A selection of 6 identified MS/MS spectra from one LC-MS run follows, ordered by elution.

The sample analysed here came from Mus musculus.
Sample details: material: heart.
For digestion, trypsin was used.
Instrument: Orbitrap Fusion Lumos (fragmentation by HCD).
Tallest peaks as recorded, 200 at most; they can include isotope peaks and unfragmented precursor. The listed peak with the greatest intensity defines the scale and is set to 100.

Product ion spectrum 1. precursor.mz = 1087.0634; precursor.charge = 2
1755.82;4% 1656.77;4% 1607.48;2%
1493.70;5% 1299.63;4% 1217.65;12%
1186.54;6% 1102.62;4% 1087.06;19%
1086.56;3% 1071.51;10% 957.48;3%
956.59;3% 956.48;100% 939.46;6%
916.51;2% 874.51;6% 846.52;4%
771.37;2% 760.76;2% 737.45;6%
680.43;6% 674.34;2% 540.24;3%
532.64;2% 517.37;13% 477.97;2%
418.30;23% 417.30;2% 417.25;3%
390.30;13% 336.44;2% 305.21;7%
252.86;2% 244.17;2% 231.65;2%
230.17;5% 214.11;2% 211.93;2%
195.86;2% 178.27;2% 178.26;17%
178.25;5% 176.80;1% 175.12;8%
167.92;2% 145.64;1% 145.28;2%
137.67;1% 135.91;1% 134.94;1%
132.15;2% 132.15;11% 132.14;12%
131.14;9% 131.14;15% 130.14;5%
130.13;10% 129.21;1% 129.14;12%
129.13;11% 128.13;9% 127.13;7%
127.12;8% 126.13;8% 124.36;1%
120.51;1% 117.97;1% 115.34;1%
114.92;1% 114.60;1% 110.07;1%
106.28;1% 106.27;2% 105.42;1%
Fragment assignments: y1 +R = 175.12, y3 +IE = 417.25, y5 +QE = 674.34, y8 +PAN = 956.48, y9 +D = 1071.51, y10 +D = 1186.54, y11 +L = 1299.63, y13 +GH = 1493.70, y14 +Y = 1656.77, y15 +V = 1755.82, b1 +(tmtpro)-I = 418.30, b2 +V = 517.37, b3 +Y = 680.43, b4 +G = 737.45, b5 +H = 874.51, b7 +LD = 1102.62, b8 +D = 1217.65, y6-17 = 771.37, y8-17 = 939.46, a1 = 390.30, a5 = 846.52, p^2 = 1087.06, int(PANQE) = 540.24, immonium H = 110.07, whole tag = 305.21, tag reporter = 126.13, tag reporter = 127.12, tag reporter = 127.13, tag reporter = 128.13, tag reporter = 129.13, tag reporter = 129.14, tag reporter = 130.13, tag reporter = 130.14, tag reporter = 131.14, tag reporter = 131.14, tag reporter = 132.14, tag reporter = 132.15, tag reporter = 132.15, y8+i = 957.48
Rank 1: (tmtpro)-IVYGHLDDPANQEIER - confident, 99%
Modified residues: a TMTpro tag on the N-terminus
Organism: Mus musculus
Order taken from the database: P9-N11, Q12-E13, I14-E15

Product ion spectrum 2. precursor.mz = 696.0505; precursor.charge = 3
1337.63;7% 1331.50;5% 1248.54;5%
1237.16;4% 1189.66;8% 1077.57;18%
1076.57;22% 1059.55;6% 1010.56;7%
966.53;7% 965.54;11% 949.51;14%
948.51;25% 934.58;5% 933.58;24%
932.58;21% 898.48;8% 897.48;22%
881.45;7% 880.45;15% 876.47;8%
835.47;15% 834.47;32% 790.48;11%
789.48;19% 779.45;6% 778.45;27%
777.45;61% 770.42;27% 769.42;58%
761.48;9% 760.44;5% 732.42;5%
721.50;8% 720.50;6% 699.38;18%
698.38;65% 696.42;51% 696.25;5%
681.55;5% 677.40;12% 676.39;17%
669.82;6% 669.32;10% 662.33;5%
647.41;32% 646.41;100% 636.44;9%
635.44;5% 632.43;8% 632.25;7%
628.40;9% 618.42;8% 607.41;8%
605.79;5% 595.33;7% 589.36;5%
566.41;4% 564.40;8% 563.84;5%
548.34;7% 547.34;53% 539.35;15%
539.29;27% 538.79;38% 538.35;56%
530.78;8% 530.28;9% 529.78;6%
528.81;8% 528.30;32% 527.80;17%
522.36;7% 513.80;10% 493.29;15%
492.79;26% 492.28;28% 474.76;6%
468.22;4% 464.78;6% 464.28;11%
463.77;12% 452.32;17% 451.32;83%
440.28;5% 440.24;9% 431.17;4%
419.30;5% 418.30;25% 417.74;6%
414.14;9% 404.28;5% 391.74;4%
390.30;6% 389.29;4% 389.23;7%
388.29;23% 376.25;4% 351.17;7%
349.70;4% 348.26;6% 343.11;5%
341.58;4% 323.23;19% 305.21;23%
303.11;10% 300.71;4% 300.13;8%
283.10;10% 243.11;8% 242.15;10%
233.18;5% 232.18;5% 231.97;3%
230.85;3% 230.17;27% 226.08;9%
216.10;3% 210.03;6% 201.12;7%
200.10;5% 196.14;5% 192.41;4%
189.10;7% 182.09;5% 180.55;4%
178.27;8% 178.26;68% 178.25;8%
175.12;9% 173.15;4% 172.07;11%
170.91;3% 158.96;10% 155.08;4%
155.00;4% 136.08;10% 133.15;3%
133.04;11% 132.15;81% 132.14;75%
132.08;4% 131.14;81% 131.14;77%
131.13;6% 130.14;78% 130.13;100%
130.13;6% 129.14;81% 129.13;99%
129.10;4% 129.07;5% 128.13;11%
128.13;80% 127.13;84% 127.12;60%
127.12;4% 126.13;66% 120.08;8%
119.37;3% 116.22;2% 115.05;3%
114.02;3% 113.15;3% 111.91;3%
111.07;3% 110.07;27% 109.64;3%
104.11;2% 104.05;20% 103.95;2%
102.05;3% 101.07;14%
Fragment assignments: y1 +K(tmtpro) = 451.32, y2 +S = 538.35, y3 +C(cam) = 698.38, y3^2 = 349.70, y4 +A = 769.42, y5 +Q = 897.48, y6 +L = 1010.56, b1 +(tmtpro)-L = 418.30, b2 +E = 547.34, b3 +V = 646.41, b4 +M = 777.45, b5 +G = 834.47, b6 +N = 948.51, b7 +Q = 1076.57, b8 +L = 1189.66, y5-17 = 880.45, y5-18^2 = 440.24, b3-18 = 628.40, b7-17 = 1059.55, a1 = 390.30, a3 = 618.42, int(GN) = 172.07, int(QA) = 200.10, int(QL) = 242.15, int(NQ) = 243.11, int(GNQ) = 300.13, int(MGN) = 303.11, int(MGNQ) = 431.17, immonium Q = 101.07, immonium E = 102.05, immonium M = 104.05, immonium C(cam) = 133.04, whole tag = 305.21, tag reporter = 126.13, tag reporter = 127.12, tag reporter = 127.12, tag reporter = 127.13, tag reporter = 128.13, tag reporter = 128.13, tag reporter = 129.13, tag reporter = 129.14, tag reporter = 130.13, tag reporter = 130.13, tag reporter = 130.14, tag reporter = 131.13, tag reporter = 131.14, tag reporter = 131.14, tag reporter = 132.14, tag reporter = 132.15, tag reporter = 133.15, b1+i = 419.30, y1+i = 452.32, y2+i = 539.35, b2+i = 548.34, b3+i = 647.41, y3+i = 699.38, y4+i = 770.42, b4+i = 778.45, b4+2i = 779.45, b5+i = 835.47, y5-17+i = 881.45, y5+i = 898.48, b6+i = 949.51, b7+i = 1077.57
Rank 1: (tmtpro)-LEVMGNQLQAC(cam)SK(tmtpro) - confident, 99%
Modified residues: a TMTpro tag on the N-terminus, carbamidomethylation on C11 and a TMTpro tag on K13
Organism: Mus musculus
Order taken from the database: none

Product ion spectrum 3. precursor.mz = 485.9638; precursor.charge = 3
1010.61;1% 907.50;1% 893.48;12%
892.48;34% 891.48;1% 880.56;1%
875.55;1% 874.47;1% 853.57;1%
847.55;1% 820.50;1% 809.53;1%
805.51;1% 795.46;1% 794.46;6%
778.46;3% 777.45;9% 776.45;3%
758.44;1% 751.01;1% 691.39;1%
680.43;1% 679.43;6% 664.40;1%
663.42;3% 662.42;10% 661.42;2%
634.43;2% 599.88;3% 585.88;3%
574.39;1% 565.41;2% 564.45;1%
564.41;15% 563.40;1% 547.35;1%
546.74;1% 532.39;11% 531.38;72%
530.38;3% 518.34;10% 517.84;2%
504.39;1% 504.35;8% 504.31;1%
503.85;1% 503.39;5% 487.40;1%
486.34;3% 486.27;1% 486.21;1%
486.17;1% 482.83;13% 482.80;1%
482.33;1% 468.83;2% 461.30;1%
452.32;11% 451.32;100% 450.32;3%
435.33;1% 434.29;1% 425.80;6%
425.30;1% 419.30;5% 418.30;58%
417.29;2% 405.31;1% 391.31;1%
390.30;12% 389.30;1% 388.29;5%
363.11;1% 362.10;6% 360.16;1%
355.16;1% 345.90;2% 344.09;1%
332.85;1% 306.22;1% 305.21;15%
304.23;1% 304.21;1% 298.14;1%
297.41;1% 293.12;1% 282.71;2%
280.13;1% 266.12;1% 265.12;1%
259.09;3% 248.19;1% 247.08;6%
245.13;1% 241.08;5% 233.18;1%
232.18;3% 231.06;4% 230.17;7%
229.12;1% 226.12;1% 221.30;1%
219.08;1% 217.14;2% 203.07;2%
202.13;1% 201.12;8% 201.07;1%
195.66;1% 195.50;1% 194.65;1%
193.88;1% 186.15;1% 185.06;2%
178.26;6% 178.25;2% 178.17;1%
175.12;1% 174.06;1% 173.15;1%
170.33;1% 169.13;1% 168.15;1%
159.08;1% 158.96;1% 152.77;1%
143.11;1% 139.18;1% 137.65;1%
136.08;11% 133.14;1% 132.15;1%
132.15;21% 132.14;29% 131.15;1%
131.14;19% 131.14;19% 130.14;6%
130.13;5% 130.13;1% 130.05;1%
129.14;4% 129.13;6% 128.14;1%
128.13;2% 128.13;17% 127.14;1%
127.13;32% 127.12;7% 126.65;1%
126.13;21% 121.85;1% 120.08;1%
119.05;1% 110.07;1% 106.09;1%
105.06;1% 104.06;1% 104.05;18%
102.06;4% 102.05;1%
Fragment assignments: y1 +K(tmtpro) = 451.32, y2 +L = 564.41, y2^2 = 282.71, y3 +D = 679.43, y4 +D = 794.46, b1 +(tmtpro)-L = 418.30, b2 +L = 531.38, b3 +M = 662.42, b4 +D = 777.45, b5 +D = 892.48, y1-17 = 434.29, y3-18 = 661.42, y4-18 = 776.45, b5-18 = 874.47, a1 = 390.30, a2 = 503.39, a3 = 634.43, int(DL-28) = 201.12, int(DD-28) = 203.07, int(LM-28) = 217.14, int(MD-28) = 219.08, int(DL) = 229.12, int(DD) = 231.06, int(LM) = 245.13, int(MD) = 247.08, int(LMD) = 360.16, int(MDD) = 362.10, immonium M = 104.05, whole tag = 305.21, tag reporter = 126.13, tag reporter = 127.12, tag reporter = 127.13, tag reporter = 127.14, tag reporter = 128.13, tag reporter = 128.13, tag reporter = 128.14, tag reporter = 129.13, tag reporter = 129.14, tag reporter = 130.13, tag reporter = 130.13, tag reporter = 130.14, tag reporter = 131.14, tag reporter = 131.14, tag reporter = 131.15, tag reporter = 132.14, tag reporter = 132.15, tag reporter = 132.15, tag reporter = 133.14, immonium M+i = 105.06, int(DL-28)+i = 202.13, whole tag+i = 306.22, int(MDD)+i = 363.11, a1+i = 391.31, b1+i = 419.30, y1+i = 452.32, b2+i = 532.39, y2+i = 565.41, b3+i = 663.42, y3+i = 680.43, b4+i = 778.46, y4+i = 795.46, b5+i = 893.48
Rank 1: (tmtpro)-LLMDDLK(tmtpro) - confident, 98%
Modified residues: a TMTpro tag on the N-terminus and a TMTpro tag on K7
Organism: Mus musculus
Order taken from the database: none

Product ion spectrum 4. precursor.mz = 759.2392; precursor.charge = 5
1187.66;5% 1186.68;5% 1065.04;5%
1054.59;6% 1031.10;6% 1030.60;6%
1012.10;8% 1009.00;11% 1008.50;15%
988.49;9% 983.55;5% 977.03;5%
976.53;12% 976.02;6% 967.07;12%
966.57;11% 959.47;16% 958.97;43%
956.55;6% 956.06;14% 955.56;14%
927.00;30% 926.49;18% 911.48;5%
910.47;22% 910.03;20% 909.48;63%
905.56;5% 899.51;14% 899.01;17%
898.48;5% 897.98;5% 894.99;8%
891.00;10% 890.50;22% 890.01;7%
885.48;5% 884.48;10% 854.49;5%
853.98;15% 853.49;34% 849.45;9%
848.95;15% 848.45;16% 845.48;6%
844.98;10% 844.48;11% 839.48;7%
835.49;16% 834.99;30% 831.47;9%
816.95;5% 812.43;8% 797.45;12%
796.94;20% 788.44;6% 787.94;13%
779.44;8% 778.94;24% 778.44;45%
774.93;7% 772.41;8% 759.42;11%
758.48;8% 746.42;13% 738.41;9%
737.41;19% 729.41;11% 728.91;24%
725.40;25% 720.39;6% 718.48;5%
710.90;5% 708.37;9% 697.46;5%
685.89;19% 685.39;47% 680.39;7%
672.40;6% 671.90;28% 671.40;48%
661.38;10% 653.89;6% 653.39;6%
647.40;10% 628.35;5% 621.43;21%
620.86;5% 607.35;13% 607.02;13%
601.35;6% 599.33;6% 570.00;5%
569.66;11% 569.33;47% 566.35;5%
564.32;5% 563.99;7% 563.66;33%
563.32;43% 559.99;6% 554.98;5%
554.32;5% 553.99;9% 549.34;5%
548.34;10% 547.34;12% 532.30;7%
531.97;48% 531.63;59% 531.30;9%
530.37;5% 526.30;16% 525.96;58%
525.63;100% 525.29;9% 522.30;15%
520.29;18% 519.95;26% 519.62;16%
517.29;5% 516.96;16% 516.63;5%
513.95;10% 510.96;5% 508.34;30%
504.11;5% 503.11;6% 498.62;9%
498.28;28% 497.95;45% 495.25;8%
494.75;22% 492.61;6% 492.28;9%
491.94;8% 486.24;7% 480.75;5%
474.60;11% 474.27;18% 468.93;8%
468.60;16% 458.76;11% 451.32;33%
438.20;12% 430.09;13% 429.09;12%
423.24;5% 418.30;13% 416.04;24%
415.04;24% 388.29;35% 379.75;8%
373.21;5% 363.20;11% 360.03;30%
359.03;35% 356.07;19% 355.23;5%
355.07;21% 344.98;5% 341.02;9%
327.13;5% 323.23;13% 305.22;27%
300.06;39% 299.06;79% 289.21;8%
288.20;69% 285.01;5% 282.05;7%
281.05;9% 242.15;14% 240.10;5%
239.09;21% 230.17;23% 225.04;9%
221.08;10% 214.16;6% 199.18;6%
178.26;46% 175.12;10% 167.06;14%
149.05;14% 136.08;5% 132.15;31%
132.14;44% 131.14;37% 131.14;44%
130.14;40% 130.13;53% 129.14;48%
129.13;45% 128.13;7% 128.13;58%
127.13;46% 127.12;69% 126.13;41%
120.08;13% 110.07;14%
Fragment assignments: y1 +R = 175.12, y2 +I = 288.20, y5 +PQD = 628.35, y6 +P = 725.40, y6^2 = 363.20, y7 +S = 812.43, y8 +P = 909.48, y9^2 +K(tmtpro) = 671.40, y10^2 +D = 728.91, y11^2 +V = 778.44, y12^2 +I = 834.99, y13^2 +Q = 899.01, y14^2 +L = 955.56, y15^2 +I = 1012.10, b1 +(tmtpro)-I = 418.30, b2 +E = 547.34, b3 +N = 661.38, y6-17 = 708.37, y10-17^2 = 720.39, y13-18^2 = 890.01, y13-17^2 = 890.50, b6-64 = 988.49, int(ILQ) = 355.23, int(PPQD) = 438.20, int(VDK(tmtpro)) = 647.40, int(K(tmtpro)ATL) = 718.48, whole tag = 305.22, tag reporter = 126.13, tag reporter = 127.12, tag reporter = 127.13, tag reporter = 128.13, tag reporter = 128.13, tag reporter = 129.13, tag reporter = 129.14, tag reporter = 130.13, tag reporter = 130.14, tag reporter = 131.14, tag reporter = 131.14, tag reporter = 132.14, tag reporter = 132.15, y2+i = 289.21, y9^2+i = 671.90, y9^2+2i = 672.40, y10^2+i = 729.41, y11^2+i = 778.94, y11^2+2i = 779.44, y12^2+i = 835.49, y13-17^2+i = 891.00, y13^2+i = 899.51, y14^2+i = 956.06, y14^2+2i = 956.55
Rank 1: (tmtpro)-IENM(ox)EDK(tmtpro)ATLILQIVDK(tmtpro)PSPPQDIR - probable, 90%
Modified residues: a TMTpro tag on the N-terminus, oxidation on M4, a TMTpro tag on K7 and a TMTpro tag on K17
Organism: Mus musculus
Order taken from the database: M4-L10, P21-D23

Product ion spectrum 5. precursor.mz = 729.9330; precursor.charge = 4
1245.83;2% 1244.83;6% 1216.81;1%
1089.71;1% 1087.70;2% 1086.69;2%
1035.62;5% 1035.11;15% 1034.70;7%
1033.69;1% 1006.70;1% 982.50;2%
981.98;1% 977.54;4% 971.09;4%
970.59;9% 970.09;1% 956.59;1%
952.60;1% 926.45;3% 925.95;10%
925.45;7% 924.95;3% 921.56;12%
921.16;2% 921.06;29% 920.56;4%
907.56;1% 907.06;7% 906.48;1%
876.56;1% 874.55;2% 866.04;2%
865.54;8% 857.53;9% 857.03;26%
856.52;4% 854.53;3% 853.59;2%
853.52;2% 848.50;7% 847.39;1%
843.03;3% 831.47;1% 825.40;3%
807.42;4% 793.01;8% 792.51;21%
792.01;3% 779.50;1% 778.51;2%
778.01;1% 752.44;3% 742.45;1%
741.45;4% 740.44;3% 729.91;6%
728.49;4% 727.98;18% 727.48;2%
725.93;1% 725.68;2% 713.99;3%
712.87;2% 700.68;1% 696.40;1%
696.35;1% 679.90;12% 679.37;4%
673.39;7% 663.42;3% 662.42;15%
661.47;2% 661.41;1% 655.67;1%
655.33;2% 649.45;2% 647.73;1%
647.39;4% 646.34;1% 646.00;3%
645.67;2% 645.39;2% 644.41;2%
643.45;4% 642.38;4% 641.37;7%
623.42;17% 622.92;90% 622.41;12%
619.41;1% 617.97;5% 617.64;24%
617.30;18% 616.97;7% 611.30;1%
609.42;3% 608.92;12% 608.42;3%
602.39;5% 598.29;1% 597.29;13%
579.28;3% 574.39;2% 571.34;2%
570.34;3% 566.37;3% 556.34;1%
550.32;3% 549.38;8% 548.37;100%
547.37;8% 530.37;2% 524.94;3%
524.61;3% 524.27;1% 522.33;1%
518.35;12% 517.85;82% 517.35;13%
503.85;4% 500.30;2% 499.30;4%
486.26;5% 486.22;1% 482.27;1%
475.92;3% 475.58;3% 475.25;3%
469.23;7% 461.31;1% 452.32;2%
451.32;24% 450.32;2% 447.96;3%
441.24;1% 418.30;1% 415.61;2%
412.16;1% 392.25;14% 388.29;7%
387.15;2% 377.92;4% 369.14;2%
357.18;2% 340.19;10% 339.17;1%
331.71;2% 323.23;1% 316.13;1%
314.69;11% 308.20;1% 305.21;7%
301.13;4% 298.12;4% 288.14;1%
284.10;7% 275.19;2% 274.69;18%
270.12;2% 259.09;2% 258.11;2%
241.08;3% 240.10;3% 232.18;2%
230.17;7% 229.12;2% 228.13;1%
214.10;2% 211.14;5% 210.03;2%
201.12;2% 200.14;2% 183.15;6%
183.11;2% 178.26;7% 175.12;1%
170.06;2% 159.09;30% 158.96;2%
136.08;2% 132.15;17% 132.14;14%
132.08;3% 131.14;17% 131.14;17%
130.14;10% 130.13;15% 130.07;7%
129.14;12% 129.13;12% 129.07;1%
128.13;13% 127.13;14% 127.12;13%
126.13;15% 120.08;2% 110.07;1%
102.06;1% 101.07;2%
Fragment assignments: y1 +K(tmtpro) = 451.32, y2 +P = 548.37, y2^2 = 274.69, y3 +N = 662.42, y3^2 = 331.71, y4 +W = 848.50, y5 +E = 977.54, b1 +(tmtpro)-S = 392.25, b3 +PL = 602.39, b4 +K(tmtpro) = 1034.70, b4^2 = 517.85, b5^2 +P = 566.37, b6 +L = 1244.83, b6^2 = 622.92, b8^2 +PL = 727.98, b9^2 +E = 792.51, b10^2 +E = 857.03, b11^2 +Q = 921.06, b12^2 +V = 970.59, b13^2 +E = 1035.11, y2-18 = 530.37, y3-18 = 644.41, y3-17 = 645.39, y4-17 = 831.47, a2 = 461.31, a3 = 574.39, a4 = 1006.70, p-17^4 = 725.68, int(PL-28) = 183.15, int(QV-28) = 200.14, int(VE-28) = 201.12, int(PL) = 211.14, int(QV) = 228.13, int(VE) = 229.12, int(EQ-18) = 240.10, int(EE-18) = 241.08, int(EQ) = 258.11, int(EE) = 259.09, int(EW-28) = 288.14, int(EW-18) = 298.12, int(WN) = 301.13, int(PLP) = 308.20, int(EW) = 316.13, int(EQV-18) = 339.17, int(PLE) = 340.19, int(EQV) = 357.18, int(EEQ-18) = 369.14, int(EEQ) = 387.15, int(PLEE) = 469.23, int(EEQV) = 486.22, int(PLPLE) = 550.32, int(PLEEQ) = 597.29, int(PLK(tmtpro)) = 643.45, int(PLPLEE) = 679.37, immonium Q = 101.07, immonium E = 102.06, immonium W = 159.09, whole tag = 305.21, tag reporter = 126.13, tag reporter = 127.12, tag reporter = 127.13, tag reporter = 128.13, tag reporter = 129.13, tag reporter = 129.14, tag reporter = 130.13, tag reporter = 130.14, tag reporter = 131.14, tag reporter = 131.14, tag reporter = 132.14, tag reporter = 132.15, y2^2+i = 275.19, y1+i = 452.32, b4^2+i = 518.35, y2+i = 549.38, int(PLEEQ)+i = 598.29, b6^2+i = 623.42, y3+i = 663.42, p-17^4+i = 725.93, b8^2+i = 728.49, b9^2+i = 793.01, b10^2+i = 857.53, b11^2+i = 921.56, b12^2+i = 971.09, b13^2+i = 1035.62, b6+i = 1245.83
Rank 1: (tmtpro)-SPLK(tmtpro)PLPLEEQVEWNPK(tmtpro) - confident, 99%
Modified residues: a TMTpro tag on the N-terminus, a TMTpro tag on K4 and a TMTpro tag on K17
Organism: Mus musculus
Order taken from the database: P2-L3, P7-L8

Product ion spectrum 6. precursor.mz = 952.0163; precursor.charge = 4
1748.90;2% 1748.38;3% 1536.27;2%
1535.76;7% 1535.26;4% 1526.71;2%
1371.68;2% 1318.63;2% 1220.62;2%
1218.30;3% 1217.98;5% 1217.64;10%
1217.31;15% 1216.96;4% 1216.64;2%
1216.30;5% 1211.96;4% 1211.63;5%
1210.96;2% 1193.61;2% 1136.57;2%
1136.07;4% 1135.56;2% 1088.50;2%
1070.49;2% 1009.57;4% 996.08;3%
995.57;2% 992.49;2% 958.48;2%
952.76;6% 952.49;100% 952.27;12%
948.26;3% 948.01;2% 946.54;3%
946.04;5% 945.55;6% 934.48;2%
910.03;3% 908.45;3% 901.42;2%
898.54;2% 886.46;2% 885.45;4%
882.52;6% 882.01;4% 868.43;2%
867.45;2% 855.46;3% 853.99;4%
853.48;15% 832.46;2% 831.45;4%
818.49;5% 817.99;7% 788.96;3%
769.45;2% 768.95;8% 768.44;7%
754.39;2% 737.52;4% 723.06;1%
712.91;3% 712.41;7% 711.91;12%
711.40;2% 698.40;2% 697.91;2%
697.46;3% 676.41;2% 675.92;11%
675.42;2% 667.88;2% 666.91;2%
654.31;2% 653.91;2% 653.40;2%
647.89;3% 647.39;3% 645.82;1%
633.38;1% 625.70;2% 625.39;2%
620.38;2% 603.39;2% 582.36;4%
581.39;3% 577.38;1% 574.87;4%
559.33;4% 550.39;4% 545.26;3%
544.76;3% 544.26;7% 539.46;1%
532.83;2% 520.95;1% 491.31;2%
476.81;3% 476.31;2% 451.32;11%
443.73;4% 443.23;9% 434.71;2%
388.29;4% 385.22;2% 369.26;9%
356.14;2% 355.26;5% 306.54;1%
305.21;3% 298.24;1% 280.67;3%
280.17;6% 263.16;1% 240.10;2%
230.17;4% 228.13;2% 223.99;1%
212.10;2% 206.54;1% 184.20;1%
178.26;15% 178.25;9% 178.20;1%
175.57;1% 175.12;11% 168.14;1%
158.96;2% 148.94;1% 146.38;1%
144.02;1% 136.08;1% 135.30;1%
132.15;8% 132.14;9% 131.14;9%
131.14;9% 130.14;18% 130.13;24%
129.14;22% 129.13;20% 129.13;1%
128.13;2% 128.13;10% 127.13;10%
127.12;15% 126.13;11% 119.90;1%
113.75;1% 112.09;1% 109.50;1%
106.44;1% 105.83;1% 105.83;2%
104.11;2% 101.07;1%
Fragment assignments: y1 +R = 175.12, y4 +LRD = 559.33, y4^2 = 280.17, y7 +NPD = 885.45, y7^2 = 443.23, y9^2 +SD = 544.26, y16^2 = 908.45, y20^2 = 1135.56, b1 +(tmtpro)-K(tmtpro) = 737.52, b1^2 = 369.26, b4^2 +PTE = 532.83, b6^2 +TQ = 647.39, b7^2 +E = 711.91, b8^2 +L = 768.44, b9^2 +V = 817.99, b10^2 +Q = 882.01, b12^2 +QV = 995.57, b27^3 = 1210.96, y6-17 = 754.39, y7-17 = 868.43, y7-17^2 = 434.71, y9-17 = 1070.49, int(DLR) = 385.22, immonium Q = 101.07, immonium R-17 = 112.09, whole tag = 305.21, tag reporter = 126.13, tag reporter = 127.12, tag reporter = 127.13, tag reporter = 128.13, tag reporter = 128.13, tag reporter = 129.13, tag reporter = 129.13, tag reporter = 129.14, tag reporter = 130.13, tag reporter = 130.14, tag reporter = 131.14, tag reporter = 131.14, tag reporter = 132.14, tag reporter = 132.15, y4^2+i = 280.67, y7^2+i = 443.73, y9^2+i = 544.76, y9^2+2i = 545.26, b6^2+i = 647.89, b7^2+i = 712.41, b7^2+2i = 712.91, b9^2+i = 818.49, b10^2+i = 882.52, y7+i = 886.46, b12^2+i = 996.08, y20^2+i = 1136.07, y20^2+2i = 1136.57
Rank 1: (tmtpro)-K(tmtpro)PTETQELVQQVLSLATQDSDNPDLRDR - probable, 90%
Modified residues: a TMTpro tag on the N-terminus and a TMTpro tag on K1
Organism: Mus musculus
Order taken from the database: P2-E4, T5-Q6, Q11-V12, L13-D19, S20-D21, N22-D24, L25-D27